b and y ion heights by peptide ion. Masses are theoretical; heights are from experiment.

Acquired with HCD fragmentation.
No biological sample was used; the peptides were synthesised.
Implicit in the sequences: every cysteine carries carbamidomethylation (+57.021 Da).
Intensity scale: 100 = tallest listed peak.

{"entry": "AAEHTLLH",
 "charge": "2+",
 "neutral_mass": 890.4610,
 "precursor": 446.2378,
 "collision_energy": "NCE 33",
 "masses": [143.081, 156.077, 269.161, 310.679, 375.201, 382.245, 410.719, 483.293, 510.231, 620.352, 623.315, 736.399, 749.394],
 "heights": [10, 100, 8, 12, 4, 4, 5, 12, 6, 6, 6, 5, 3],
 "assignment": ["b2", "y1", "y2", "y5^2+", "y6^2+", "y3", "y7^2+", "y4", "b5", "y5", "b6", "b7", "y6"]}

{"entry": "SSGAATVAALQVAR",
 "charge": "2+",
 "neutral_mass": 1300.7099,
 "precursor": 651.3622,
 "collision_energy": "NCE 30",
 "masses": [175.071, 175.119, 232.093, 246.156, 303.130, 345.224, 374.167, 473.283, 475.215, 574.283, 586.367, 645.320, 657.404, 716.357, 728.441, 827.510, 928.557, 999.595, 1070.632, 1127.653],
 "heights": [5, 6, 20, 7, 22, 7, 15, 14, 6, 3, 20, 2, 37, 1, 100, 44, 57, 32, 3, 5],
 "assignment": ["b2", "y1", "b3", "y2", "b4", "y3", "b5", "y4", "b6", "b7", "y5", "b8", "y6", "b9", "y7", "y8", "y9", "y10", "y11", "y12"]}

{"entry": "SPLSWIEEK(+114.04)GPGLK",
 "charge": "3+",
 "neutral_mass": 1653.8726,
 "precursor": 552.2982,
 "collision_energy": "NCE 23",
 "masses": [147.113, 185.092, 298.176, 385.208, 471.293, 486.261, 542.803, 592.801, 635.843, 679.359, 684.372, 698.349, 713.430, 735.901, 754.891, 784.428, 813.414, 842.473, 971.516],
 "heights": [23, 31, 21, 11, 48, 20, 11, 18, 20, 73, 30, 19, 19, 100, 11, 21, 13, 18, 17],
 "assignment": ["y1", "b2", "b3", "b4", "y5", "y8^2+", "y9^2+", "b9^2+", "y10^2+", "y11^2+", "b6", "b12^2+", "y6", "y12^2+", "b13^2+", "y13^2+", "b7", "y7", "y8"]}

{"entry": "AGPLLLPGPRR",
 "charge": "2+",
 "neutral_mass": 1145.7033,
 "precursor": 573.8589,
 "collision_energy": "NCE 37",
 "masses": [175.119, 226.119, 291.677, 339.203, 348.219, 404.761, 428.273, 452.287, 485.294, 509.830, 538.340, 582.347, 695.431, 808.515, 921.599, 972.599],
 "heights": [42, 37, 18, 32, 11, 6, 2, 30, 6, 27, 19, 100, 30, 17, 5, 6],
 "assignment": ["y1", "b3", "y5^2+", "b4", "y6^2+", "y7^2+", "y3", "b5", "y4", "y9^2+", "y10^2+", "y5", "y6", "y7", "y8", "b10"]}

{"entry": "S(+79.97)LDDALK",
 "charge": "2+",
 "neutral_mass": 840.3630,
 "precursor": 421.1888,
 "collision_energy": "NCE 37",
 "masses": [147.113, 260.197, 331.234, 446.261, 561.288, 674.372],
 "heights": [98, 55, 39, 32, 100, 9],
 "assignment": ["y1", "y2", "y3", "y4", "y5", "y6"]}

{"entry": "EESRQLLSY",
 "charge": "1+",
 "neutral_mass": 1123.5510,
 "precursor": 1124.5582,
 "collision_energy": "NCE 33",
 "masses": [502.226, 630.284, 743.368, 856.452, 866.473, 943.484, 995.516],
 "heights": [34, 8, 10, 16, 100, 12, 20],
 "assignment": ["b4", "b5", "b6", "b7", "y7", "b8", "y8"]}

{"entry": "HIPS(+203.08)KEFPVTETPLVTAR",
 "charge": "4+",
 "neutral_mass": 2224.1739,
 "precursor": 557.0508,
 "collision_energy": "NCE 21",
 "masses": [223.640, 246.156, 251.150, 328.708, 347.204, 379.232, 446.272, 523.931, 556.282, 559.356, 593.977, 619.824, 656.409, 660.682, 670.348, 684.361, 734.870, 757.457, 785.393, 886.499, 890.462],
 "heights": [2, 1, 10, 100, 19, 10, 36, 13, 4, 13, 3, 3, 51, 1, 5, 12, 22, 4, 35, 2, 14],
 "assignment": ["y4^2+", "y2", "b2", "y6^2+", "y3", "y7^2+", "y4", "b12^3+", "b13^3+", "y5", "b14^3+", "b9^2+", "y6", "b16^3+", "b10^2+", "b17^3+", "b11^2+", "y7", "b12^2+", "y8", "b14^2+"]}

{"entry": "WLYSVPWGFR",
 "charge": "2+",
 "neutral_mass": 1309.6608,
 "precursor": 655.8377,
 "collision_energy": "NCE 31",
 "masses": [175.119, 300.171, 331.674, 379.209, 463.234, 550.266, 565.288, 662.341, 761.409, 848.441, 1011.505, 1124.589],
 "heights": [3, 29, 3, 3, 4, 2, 2, 77, 11, 39, 100, 16],
 "assignment": ["y1", "b2", "y5^2+", "y3", "b3", "b4", "y4", "y5", "y6", "y7", "y8", "y9"]}

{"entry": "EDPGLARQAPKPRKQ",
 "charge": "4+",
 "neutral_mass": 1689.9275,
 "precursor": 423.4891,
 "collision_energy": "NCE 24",
 "masses": [147.076, 245.077, 393.907, 431.602, 450.609, 482.960, 521.302, 528.325, 675.410],
 "heights": [7, 2, 14, 5, 26, 100, 5, 4, 2],
 "assignment": ["y1", "b2", "y10^3+", "y11^3+", "y12^3+", "y13^3+", "y14^3+", "y4", "y12^2+"]}

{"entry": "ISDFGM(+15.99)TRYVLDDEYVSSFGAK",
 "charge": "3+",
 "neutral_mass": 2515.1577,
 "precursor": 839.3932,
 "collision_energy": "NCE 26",
 "masses": [147.113, 201.123, 275.171, 316.150, 463.219, 509.272, 544.247, 596.304, 650.324, 665.812, 695.372, 707.837, 765.351, 829.872, 858.436, 987.478, 1027.480, 1087.488, 1101.015, 1102.505, 1158.528, 1186.556, 1202.044, 1217.532, 1299.640, 1330.616],
 "heights": [11, 34, 9, 23, 6, 14, 9, 49, 6, 9, 51, 9, 17, 6, 40, 26, 60, 17, 31, 20, 69, 11, 100, 34, 11, 26],
 "assignment": ["y1", "b2", "y3", "b3", "b4", "y5", "b9^2+", "y6", "b11^2+", "y12^2+", "y7", "b12^2+", "b13^2+", "b14^2+", "y8", "y9", "y18^2+", "b9", "y19^2+", "y10", "y20^2+", "b10", "y21^2+", "y11", "b11", "y12"]}